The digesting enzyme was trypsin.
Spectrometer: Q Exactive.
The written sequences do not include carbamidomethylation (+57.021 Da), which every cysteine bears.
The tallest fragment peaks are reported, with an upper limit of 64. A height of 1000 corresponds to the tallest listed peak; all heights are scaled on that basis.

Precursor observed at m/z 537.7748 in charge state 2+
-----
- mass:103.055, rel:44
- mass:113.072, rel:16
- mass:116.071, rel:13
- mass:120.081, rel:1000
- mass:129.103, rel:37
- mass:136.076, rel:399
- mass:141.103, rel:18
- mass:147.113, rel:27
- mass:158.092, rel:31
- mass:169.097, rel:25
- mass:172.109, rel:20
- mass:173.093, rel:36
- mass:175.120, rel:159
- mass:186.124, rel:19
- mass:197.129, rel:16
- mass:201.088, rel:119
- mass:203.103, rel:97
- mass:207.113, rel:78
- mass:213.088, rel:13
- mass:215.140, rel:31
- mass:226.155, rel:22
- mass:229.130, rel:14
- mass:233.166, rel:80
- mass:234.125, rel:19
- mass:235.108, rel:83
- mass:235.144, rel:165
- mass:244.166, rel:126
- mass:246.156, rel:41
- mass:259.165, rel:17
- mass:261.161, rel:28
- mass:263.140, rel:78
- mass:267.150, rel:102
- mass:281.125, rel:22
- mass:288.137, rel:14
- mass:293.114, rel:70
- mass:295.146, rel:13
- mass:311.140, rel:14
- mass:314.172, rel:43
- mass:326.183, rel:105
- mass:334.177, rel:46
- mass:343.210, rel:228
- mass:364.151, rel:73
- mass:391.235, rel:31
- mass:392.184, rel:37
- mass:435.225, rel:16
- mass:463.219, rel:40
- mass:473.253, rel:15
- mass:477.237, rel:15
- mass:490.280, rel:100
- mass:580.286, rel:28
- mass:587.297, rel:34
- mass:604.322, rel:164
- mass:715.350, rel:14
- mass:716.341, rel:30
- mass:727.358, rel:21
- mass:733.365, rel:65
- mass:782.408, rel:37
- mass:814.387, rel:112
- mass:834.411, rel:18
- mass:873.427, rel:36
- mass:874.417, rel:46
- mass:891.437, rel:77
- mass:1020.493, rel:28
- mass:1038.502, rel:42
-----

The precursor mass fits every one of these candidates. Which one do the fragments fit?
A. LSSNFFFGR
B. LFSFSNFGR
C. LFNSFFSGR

B, which is LFSFSNFGR. Matching b and y ions: 2 for A, 5 for B and 3 for C.

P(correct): 95%
Peak identities: y1 = 175.120; y5 = 580.286; y6 = 727.358; y7 = 814.387; b2 = 261.161; y1-NH3 = 158.092; a2 = 233.166; F immonium = 120.081
Probable second peptide in the scan: VYAEIFGTENFPAR (3+, m/z 538.61): y2 = 246.156; b2 = 263.140; b3 = 334.177; y3 = 343.210; b4 = 463.219; y4 = 490.280; y5 = 604.322; y6 = 733.365; y7 = 834.411; y8 = 891.437; y9 = 1038.502